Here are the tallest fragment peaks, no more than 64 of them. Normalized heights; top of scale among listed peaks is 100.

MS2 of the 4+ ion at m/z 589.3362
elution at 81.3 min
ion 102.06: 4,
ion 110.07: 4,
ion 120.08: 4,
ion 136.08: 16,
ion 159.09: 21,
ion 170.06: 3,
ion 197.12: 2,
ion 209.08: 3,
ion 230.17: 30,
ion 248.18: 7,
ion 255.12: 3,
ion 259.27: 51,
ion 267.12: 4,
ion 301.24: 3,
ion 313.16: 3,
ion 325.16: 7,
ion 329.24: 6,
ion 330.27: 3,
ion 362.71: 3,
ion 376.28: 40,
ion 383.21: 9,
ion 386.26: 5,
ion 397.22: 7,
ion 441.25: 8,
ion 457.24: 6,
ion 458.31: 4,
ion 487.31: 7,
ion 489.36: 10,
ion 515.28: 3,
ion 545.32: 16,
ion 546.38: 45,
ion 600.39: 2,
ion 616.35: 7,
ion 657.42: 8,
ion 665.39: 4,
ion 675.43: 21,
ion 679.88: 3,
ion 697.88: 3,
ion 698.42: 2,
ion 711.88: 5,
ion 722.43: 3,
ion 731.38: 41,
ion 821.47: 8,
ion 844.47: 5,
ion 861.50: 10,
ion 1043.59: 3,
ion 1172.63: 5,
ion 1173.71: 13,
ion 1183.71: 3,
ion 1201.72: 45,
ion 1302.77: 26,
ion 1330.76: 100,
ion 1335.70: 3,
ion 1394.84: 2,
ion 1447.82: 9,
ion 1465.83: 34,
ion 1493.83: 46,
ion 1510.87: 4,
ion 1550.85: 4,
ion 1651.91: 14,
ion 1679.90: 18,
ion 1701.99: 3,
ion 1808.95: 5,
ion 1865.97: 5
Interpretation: (+229.16)-VTDADIK(+229.16)EYWEGLK(+229.16)
ID confidence: high, 99%
Chemical formula: C100[13C]12H175N20[15N]3O31
Calculated monoisotopic mass: 2353.3138 Da
Explained intensity: 74%
Bonds covered: 12 of 13
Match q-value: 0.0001
Observed mass: 2353.316 Da
Order not fixed by the main ion series: T2-D3
Labelled peaks: 376.28: y1 | 489.36: y2 | 546.38: y3 | 675.43: y4 | 861.50: y5 | 1510.87: y8 | 329.24: b1 | 545.32: b3 | 616.35: b4 | 731.38: b5 | 844.47: b6 | 1201.72: b7 | 1330.76: b8 | 1493.83: b9 | 1679.90: b10 | 1808.95: b11 | 1865.97: b12 | 657.42: y4-H2O | 1183.71: b7-H2O | 301.24: a1 | 1302.77: a8 | 1465.83: a9 | 1651.91: a10 | 487.31: int. K(+229.16)E | 600.39: int. IK(+229.16)E | 102.06: imm. E | 136.08: imm. Y | 159.09: imm. W | 230.17: whole tag

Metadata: The sample derives from Bacillus subtilis PY79. Experimental condition: strain: PY79; material: mature spores; extract: high pH reversed-phase peptide fraction; fraction: 5. The proteins underwent trypsin digestion. The instrument used was Orbitrap Fusion.